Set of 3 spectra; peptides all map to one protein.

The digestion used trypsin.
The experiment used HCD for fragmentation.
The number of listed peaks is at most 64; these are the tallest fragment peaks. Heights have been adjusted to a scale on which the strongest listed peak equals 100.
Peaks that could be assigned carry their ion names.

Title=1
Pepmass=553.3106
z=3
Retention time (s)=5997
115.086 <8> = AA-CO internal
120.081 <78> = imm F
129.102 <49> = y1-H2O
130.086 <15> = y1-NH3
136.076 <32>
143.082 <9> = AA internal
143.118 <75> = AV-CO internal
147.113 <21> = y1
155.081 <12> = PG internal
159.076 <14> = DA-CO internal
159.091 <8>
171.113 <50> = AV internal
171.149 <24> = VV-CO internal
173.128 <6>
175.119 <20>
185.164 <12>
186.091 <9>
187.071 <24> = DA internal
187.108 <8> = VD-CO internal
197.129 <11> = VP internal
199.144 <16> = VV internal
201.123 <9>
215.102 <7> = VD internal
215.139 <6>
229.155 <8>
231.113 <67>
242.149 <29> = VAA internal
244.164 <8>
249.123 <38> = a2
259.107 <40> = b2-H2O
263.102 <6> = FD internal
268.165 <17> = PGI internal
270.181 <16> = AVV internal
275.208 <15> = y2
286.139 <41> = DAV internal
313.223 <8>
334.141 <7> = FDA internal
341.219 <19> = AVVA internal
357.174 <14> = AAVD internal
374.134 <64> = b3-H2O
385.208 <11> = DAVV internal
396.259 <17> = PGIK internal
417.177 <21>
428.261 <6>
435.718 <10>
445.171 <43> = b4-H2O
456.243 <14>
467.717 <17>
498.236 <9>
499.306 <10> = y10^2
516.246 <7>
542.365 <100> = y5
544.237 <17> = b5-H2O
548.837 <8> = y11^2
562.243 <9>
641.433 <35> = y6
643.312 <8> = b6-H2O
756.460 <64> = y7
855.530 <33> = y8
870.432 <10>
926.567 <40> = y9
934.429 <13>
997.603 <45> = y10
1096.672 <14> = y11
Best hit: EFDAVVAAVDVPGIKK, probability 99%

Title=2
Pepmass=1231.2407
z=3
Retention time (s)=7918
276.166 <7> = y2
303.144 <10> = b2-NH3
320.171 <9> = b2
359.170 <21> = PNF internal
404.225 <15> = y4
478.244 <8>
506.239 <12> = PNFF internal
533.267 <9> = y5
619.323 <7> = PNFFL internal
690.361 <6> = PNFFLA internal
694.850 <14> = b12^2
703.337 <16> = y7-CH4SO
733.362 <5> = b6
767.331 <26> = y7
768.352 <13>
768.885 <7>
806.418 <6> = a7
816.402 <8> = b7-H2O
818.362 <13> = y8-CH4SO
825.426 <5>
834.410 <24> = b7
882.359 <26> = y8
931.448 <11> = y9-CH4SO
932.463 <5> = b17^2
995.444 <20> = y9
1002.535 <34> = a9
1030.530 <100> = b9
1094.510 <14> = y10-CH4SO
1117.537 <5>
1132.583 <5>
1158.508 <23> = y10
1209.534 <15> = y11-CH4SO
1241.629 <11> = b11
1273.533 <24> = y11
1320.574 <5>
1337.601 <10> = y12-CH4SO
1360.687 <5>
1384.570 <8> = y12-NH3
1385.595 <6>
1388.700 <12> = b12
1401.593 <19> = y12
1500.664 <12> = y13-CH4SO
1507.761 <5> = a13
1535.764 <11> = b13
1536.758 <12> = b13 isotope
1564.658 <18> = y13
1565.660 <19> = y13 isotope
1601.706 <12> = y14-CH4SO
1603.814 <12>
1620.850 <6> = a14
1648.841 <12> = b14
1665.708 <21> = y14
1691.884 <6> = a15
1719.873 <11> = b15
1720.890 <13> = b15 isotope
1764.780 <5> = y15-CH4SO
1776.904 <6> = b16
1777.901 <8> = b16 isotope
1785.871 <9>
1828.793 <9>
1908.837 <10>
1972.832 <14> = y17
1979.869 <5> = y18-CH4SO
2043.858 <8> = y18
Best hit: YRPTQSTPVPNFFLAGSYTYQDYLDSM(ox)EGATR, probability 99%

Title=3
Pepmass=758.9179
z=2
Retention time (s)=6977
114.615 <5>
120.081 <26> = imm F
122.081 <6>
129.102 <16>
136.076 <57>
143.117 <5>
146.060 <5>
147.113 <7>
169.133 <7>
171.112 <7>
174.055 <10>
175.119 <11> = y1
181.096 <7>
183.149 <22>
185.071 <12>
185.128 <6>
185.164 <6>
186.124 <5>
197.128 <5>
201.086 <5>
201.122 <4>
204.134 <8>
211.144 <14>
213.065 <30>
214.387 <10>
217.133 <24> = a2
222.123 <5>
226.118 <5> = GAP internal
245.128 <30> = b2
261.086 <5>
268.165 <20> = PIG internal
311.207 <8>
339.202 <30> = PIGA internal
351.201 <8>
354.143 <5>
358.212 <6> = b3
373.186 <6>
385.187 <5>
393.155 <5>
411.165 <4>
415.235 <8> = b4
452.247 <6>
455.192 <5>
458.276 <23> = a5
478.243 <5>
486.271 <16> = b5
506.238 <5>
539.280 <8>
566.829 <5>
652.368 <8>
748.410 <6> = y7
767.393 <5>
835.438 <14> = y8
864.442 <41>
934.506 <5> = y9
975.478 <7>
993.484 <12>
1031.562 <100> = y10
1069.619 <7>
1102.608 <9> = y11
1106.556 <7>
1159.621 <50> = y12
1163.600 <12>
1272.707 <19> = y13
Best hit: FPIGAPVSGLNAFAR, probability 99%

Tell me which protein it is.
Zeta-carotene desaturase, chloroplastic/chromoplastic (PANT1444_LOCUS20762, A0A7S0I513, Phaeocystis antarctica).

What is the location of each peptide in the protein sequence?
FPIGAPVSGLNAFAR (189-203), EFDAVVAAVDVPGIKK (361-376), YRPTQSTPVPNFFLAGSYTYQDYLDSMEGATR (526-557).

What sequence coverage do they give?
Of 588 residues, they cover 63 (11%).